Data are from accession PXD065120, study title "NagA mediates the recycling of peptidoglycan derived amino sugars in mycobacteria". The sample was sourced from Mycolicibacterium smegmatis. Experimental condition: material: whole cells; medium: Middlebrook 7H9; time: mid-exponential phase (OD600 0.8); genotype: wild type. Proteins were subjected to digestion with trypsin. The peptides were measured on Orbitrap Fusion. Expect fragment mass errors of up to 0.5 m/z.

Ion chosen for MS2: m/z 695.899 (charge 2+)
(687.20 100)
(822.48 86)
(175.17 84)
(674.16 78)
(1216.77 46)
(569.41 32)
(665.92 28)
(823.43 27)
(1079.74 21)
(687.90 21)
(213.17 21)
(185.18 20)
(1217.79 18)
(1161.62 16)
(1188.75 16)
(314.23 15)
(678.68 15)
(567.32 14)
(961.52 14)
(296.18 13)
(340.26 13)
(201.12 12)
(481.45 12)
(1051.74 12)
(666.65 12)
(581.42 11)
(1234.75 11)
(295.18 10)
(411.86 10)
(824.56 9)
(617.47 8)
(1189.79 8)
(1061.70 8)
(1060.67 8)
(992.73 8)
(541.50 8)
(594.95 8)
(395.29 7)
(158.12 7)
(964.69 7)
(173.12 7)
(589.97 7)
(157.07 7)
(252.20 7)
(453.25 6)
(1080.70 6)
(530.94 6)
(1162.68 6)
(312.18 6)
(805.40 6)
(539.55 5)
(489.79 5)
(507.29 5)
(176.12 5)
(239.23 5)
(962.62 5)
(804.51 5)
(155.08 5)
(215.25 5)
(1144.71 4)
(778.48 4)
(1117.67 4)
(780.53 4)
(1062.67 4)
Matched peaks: y1 at 175.17, y2 at 312.18, y5 at 567.32, y8 at 822.48, y8++ at 411.86, y9++ at 489.79, y10++ at 539.55, y11++ at 589.97, b2 at 213.17, b3 at 314.23, b5 at 569.41, b8 at 824.56, b10 at 992.73, b11 at 1079.74, b12 at 1216.77, y1-H2O at 157.07, y1-NH3 at 158.12, y2-NH3 at 295.18, y4-NH3 at 453.25, y8-H2O at 804.51, y8-NH3 at 805.40, y9-NH3 at 961.52, y10-NH3 at 1060.67, y11-NH3 at 1161.62, b3-H2O at 296.18, b4-H2O at 395.29, b11-H2O at 1061.70, a2 at 185.18, a5 at 541.50, a10 at 964.69, a12 at 1188.75, prec-H2O++ at 687.20, y8 isotope at 823.43, y9-NH3 isotope at 962.62, b11 isotope at 1080.70, y11-NH3 isotope at 1162.68, b12 isotope at 1217.79
Likeliest peptide: VLTVRPGTPASHR (almost certain)
Modifications: none | Molecular formula: C60H103N21O17 | Protein: Uracil-DNA glycosylase (ung, A0QV01) | Protein's organism: Mycolicibacterium smegmatis | Measured neutral mass: 1389.783 Da | Stretches of unproven order: V1-L2, P6-T8, P9-A10